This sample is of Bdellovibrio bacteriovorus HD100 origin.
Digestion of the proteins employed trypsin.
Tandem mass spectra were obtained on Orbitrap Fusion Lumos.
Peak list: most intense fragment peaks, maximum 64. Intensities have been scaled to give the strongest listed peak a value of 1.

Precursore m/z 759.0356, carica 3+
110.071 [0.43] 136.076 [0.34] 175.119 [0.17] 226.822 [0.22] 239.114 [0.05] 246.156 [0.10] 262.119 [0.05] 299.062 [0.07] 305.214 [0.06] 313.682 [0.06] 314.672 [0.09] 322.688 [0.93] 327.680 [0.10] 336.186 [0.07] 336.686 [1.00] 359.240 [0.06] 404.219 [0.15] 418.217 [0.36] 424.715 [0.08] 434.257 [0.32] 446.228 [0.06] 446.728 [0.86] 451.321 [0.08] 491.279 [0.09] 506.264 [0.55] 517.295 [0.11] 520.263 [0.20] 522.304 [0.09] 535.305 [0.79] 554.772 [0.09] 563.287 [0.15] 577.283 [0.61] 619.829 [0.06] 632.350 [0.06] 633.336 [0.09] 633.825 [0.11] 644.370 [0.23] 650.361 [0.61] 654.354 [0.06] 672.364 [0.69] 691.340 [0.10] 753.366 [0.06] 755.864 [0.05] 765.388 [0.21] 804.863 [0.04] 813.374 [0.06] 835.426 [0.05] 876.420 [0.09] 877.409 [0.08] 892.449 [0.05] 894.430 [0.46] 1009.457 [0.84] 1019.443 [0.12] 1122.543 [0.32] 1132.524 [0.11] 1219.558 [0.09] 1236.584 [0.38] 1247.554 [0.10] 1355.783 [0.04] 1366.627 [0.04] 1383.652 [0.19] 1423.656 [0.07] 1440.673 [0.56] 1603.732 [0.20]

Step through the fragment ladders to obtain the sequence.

Precursor (3+) at m/z 759.0356: neutral mass 2274.085 Da.

With water plus a proton (19.018) as the starting point, the y ladder from the C-terminus reads:
y1 175.119: +156.101 = R
y2 246.156: +71.037 = A
y3 359.240: +113.084 = L/I
y4 522.304: +163.064 = Y
y5 650.361: +128.057 = Q
y6 765.388: +115.027 = D
y7 894.430: +129.042 = E
y8 1009.457: +115.027 = D
y9 1122.543: +113.086 = L/I
y10 1236.584: +114.041 = N
y11 1383.652: +147.068 = F
y12 1440.673: +57.021 = G
y13 1603.732: +163.059 = Y
Difference between MH+ and the last y ion: 671.36 = a stretch that the mass alone does not identify

b ladder, starting at 1.007 for a proton, read from the N-terminus:
b1 434.257: +433.250 = E with the terminal +304.21
b2 535.305: +101.048 = T
b3 672.364: +137.059 = H
b4 835.426: +163.062 = Y
b5 892.449: +57.023 = G

Peptide: [+304.2071]-ETHYGFNIDEDQYLAR | calculated mass: 2274.088 Da. The masses do not tell L from I, so that choice is not read from the ladders.

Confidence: 0.99
Marked peaks:
- 110.071: immonium H
- 136.076: immonium Y
- 175.119: y1
- 239.114: internal TH
- 246.156: y2
- 262.119: internal FN
- 305.214: tag ion
- 327.680: b3-H2O++
- 336.686: b3++
- 359.240: y3
- 418.217: b4++
- 434.257: b1
- 446.728: b5++
- 517.295: b2-H2O
- 520.263: b6++
- 522.304: y4
- 535.305: b2
- 577.283: b7++
- 633.336: y5-NH3
- 633.825: b8++
- 644.370: a3
- 650.361: y5
- 654.354: b3-H2O
- 672.364: b3
- 691.340: b9++
- 753.366: parent-NH3+++
- 755.864: b10++
- 765.388: y6
- 804.863: b11-NH3++
- 813.374: b11++
- 835.426: b4
- 876.420: y7-H2O
- 877.409: b12++
- 892.449: b5
- 894.430: y7
- 1009.457: y8
- 1122.543: y9
- 1219.558: y10-NH3
- 1236.584: y10
- 1366.627: y11-NH3
- 1383.652: y11
- 1423.656: y12-NH3
- 1440.673: y12
- 1603.732: y13